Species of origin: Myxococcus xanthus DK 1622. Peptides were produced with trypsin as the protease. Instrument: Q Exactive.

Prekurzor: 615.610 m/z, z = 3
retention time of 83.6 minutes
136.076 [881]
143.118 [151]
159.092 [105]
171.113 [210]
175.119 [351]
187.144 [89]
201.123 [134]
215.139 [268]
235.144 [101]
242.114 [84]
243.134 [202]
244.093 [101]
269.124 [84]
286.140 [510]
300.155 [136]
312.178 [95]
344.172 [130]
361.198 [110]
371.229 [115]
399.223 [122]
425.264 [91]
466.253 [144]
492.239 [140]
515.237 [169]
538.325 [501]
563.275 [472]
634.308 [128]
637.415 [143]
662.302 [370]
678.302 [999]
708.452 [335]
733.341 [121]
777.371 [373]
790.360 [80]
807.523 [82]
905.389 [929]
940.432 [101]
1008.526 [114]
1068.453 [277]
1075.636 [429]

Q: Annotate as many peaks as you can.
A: y1 +R 175.12; y2 +W 361.20; y3 +M 492.24; y4 +A 563.28; y5 +D 678.30; y6 +V 777.37; y7 +Y 940.43; b4 515.24; b5 +F 662.30; b6 +A 733.34; b7 +G 790.36; b8 +D 905.39; b9 +Y 1068.45; y2-NH3 344.17; a5 634.31; int AGD 244.09; immonium Y 136.08; immonium W 159.09

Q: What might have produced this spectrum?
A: {"RDWGFAGDYVDAMWR": "99%"}
Probable co-eluting peptide: VADLLGTTPGNVAVLLHR [z=3] - b2 171.11; b3 286.14; y2 312.18; b4 399.22; y3 425.26; y5 637.42; y6 708.45; y7 807.52; y10 1075.64